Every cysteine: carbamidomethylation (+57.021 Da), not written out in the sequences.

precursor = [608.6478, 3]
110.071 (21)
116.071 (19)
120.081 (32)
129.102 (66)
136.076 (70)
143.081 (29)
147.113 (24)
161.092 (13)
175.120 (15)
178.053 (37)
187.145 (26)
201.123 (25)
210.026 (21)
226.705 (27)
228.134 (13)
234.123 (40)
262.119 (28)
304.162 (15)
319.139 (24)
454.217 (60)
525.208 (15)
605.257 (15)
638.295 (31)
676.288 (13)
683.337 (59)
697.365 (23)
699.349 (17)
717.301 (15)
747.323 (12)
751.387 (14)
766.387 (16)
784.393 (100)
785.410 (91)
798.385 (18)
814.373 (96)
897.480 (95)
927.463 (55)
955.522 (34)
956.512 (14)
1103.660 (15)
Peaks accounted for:
  147.113 y1
  697.365 y6
  784.393 y7
  897.480 y8
  683.337 b6
  814.373 b7
  927.463 b8
  129.102 y1-H2O
  766.387 y7-H2O
  201.123 a2
  110.071 imm. H
First choice: DLKPDNMLISNEGHIK
Assignment confidence: 90%
Other contenders: none in contention
Modifications: none
Elemental formula: C78H130N22O26S
Theoretical neutral mass: 1822.9247 Da
Precursor mass error: -1.7 ppm
Share of listed intensity explained: 43%
Cleavages seen: 6 of 15
From protein: Serine/threonine-protein kinase greatwall (MASTL, Q96GX5)
Protein positions: 156-171
Taxon: Homo sapiens
Observed mass: 1822.922 Da

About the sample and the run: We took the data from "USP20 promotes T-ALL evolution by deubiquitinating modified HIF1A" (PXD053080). Taxonomy: Homo sapiens. Conditions of this sample: material: cell lysate immunoprecipitate; genotype: USP20-Flag overexpression; treatment: anti-Flag (USP20-Flag) pull-down. Proteolytic enzyme: trypsin. Spectra were acquired on Orbitrap Exploris 480. These are deconvoluted peaks, so an ion of higher charge, the precursor included, can appear at its 1+ m/z.